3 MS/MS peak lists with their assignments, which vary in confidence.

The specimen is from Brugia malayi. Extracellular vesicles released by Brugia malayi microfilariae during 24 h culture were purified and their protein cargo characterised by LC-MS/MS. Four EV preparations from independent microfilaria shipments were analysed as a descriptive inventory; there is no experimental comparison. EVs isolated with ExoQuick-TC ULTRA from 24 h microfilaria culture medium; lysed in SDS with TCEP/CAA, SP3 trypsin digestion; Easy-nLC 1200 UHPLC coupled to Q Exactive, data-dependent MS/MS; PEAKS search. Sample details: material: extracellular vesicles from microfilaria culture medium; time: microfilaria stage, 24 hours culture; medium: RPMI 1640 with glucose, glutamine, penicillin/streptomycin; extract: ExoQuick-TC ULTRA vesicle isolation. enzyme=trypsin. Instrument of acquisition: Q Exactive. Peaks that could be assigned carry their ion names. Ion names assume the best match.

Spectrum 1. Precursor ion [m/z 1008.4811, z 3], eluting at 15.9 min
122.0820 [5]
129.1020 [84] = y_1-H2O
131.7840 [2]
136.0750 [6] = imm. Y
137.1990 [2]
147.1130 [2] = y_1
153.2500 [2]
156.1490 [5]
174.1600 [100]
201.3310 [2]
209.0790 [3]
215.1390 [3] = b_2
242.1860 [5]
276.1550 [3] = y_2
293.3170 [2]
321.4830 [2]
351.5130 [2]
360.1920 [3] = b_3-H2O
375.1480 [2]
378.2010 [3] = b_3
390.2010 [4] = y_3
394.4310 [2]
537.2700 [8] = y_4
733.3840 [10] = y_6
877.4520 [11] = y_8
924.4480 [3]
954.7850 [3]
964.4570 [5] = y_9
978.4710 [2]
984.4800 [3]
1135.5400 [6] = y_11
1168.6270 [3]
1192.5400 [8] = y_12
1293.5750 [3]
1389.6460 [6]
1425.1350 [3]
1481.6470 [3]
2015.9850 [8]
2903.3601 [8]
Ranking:
- ITYLKGEAM(ox)QYDLSTTGGNSGSPVFNEK, 0.90
Elemental formula: C131H203N33O47S; Precursor mass error: -0.5 ppm; Protein match: Glutamyl endopeptidase (sspA, P0C1U8); Order taken from the database: I1-T2, L4-T16, G18-N19, G21-S22, P23-V24

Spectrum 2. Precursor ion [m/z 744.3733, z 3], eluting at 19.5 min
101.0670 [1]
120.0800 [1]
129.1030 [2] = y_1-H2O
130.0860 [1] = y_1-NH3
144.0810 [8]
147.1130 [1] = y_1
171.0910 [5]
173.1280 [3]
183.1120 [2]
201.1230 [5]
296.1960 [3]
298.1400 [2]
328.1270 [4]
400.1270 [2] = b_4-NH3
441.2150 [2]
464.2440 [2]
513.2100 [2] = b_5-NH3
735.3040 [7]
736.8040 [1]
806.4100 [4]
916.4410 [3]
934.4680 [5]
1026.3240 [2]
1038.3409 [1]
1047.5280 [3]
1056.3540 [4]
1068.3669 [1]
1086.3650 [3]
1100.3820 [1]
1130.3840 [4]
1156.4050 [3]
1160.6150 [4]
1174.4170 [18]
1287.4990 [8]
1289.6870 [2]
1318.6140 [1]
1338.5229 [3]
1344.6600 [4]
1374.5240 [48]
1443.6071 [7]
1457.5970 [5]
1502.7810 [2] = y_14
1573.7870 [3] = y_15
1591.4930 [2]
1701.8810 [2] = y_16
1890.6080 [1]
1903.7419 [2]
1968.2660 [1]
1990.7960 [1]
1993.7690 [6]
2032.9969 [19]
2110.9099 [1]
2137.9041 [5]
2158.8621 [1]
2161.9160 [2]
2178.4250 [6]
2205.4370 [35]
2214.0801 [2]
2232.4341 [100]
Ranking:
- QCANLQAAIADAEQRGEMALK, 0.60
- something unlisted, 0.40

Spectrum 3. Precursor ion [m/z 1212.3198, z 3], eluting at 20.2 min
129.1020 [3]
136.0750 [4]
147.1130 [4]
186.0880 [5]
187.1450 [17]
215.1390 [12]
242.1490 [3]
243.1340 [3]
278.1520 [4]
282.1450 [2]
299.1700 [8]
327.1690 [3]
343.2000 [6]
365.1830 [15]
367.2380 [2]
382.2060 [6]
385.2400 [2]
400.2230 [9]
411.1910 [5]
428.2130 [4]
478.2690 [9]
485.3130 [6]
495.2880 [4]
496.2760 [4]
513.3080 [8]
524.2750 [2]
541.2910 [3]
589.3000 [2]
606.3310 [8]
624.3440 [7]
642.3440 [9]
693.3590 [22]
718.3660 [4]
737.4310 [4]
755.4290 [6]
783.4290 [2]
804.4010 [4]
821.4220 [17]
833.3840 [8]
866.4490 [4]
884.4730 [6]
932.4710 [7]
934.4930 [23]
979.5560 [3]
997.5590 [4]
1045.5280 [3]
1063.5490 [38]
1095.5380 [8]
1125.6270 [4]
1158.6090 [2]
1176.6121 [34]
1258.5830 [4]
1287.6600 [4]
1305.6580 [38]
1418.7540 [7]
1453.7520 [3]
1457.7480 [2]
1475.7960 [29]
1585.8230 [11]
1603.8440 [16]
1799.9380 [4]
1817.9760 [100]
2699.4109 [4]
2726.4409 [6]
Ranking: unidentified